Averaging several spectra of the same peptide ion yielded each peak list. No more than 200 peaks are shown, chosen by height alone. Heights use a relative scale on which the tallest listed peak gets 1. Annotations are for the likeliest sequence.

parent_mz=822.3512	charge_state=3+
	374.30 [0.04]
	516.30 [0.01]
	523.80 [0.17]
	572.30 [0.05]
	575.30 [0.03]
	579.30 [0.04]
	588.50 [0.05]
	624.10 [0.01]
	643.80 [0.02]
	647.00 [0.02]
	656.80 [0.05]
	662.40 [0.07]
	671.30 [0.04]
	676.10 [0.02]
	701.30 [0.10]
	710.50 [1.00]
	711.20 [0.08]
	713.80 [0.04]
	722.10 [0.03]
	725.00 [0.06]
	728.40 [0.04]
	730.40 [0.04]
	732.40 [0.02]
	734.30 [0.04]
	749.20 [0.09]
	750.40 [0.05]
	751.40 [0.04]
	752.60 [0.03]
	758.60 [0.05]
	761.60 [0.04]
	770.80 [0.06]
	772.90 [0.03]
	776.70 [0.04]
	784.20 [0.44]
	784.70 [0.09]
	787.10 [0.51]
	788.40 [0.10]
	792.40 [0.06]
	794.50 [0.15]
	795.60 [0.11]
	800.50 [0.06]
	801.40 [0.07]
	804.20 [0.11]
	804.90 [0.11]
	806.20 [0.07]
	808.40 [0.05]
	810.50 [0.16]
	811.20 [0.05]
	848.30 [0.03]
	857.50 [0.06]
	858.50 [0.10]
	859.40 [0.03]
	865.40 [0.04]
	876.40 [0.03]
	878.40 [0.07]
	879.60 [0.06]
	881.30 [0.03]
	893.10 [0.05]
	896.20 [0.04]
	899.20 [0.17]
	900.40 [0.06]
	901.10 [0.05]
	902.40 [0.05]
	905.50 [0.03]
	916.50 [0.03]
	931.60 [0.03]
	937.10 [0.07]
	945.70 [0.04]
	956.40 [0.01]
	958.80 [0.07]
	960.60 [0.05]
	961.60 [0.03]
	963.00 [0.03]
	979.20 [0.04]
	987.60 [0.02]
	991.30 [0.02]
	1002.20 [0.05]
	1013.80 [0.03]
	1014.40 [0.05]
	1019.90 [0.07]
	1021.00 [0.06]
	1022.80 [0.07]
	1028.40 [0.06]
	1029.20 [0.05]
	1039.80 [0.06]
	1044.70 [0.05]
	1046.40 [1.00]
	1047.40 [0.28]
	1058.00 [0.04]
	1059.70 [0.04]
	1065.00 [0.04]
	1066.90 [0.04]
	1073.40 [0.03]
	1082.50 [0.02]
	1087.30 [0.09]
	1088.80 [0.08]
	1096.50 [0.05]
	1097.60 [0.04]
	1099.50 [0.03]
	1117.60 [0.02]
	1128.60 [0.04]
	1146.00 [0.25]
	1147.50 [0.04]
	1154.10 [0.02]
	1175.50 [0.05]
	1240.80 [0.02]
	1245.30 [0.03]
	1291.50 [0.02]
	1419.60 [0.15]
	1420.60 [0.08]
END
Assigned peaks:
- 575.30: y4
- 749.20: y6
- 878.40: y7
- 1175.50: y10
- 784.20: y13 2+
- 899.20: b7
- 794.50: b13 2+
- 1146.00: b19 2+
- 523.80: y9 2+ or b8 2+
- 701.30: b11-H2O 2+ or y12-H2O 2+
- 710.50: y12 2+ or b11 2+
- 1046.40: y9 or b8
- 1087.30: y18 2+ or b18-H2O 2+
- 1419.60: y12 or b11
Proposed peptide: EYPC[+57.0215]DSFFPFEPAESSDWVR
Certainty: 0.99
Modifications: carbamidomethylation on C4; Formula: C113H149N25O36S; Calculated monoisotopic mass: 2464.0318 Da; Protein's organism: Schizosaccharomyces pombe; Order taken from the database: E1-F7, F8-F10, E11-A13, D17-V19

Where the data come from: Source organism: Schizosaccharomyces pombe. Ion dissociation was performed by CID. Fragment m/z values are accurate only to about 0.5.